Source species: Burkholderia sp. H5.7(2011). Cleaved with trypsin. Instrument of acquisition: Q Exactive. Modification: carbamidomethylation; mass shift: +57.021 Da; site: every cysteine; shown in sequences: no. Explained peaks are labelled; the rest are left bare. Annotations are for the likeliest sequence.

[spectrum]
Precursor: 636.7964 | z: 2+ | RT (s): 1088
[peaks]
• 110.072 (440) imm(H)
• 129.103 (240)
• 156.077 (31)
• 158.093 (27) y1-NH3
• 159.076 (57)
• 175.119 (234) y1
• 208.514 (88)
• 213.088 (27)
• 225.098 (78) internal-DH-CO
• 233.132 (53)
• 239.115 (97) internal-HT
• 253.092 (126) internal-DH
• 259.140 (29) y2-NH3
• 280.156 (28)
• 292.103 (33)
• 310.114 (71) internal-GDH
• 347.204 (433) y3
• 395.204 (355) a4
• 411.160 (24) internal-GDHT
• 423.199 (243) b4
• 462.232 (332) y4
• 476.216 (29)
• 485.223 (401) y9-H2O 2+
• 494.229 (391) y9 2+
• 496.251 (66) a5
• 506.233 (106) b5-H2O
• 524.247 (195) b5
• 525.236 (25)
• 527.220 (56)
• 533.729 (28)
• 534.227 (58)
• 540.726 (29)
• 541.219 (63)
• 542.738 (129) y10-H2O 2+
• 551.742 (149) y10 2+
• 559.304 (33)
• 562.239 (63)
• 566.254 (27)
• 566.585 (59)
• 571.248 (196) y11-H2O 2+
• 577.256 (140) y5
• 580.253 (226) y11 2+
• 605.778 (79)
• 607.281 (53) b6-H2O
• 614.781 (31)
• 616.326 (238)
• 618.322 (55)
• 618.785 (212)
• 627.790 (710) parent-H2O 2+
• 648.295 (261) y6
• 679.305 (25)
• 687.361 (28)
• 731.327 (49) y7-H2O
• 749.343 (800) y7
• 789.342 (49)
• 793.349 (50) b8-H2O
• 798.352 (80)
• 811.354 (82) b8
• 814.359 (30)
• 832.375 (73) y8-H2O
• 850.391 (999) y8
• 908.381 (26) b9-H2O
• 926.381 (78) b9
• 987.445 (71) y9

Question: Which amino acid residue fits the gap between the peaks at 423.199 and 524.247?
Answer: The gap amounts to 101.048; the matching residue is threonine (T) at residue mass 101.048.

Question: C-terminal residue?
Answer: The residue is arginine (R).

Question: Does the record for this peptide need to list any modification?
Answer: No, there is none to report.

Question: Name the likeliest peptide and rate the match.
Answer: LGDHTTADDATR (99%)

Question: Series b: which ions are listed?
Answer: b4, b5, b8 and b9.

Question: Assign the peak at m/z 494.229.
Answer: That peak, m/z 494.229, is y9 2+: the last 9 residues (HTTADDATR), charge 2+.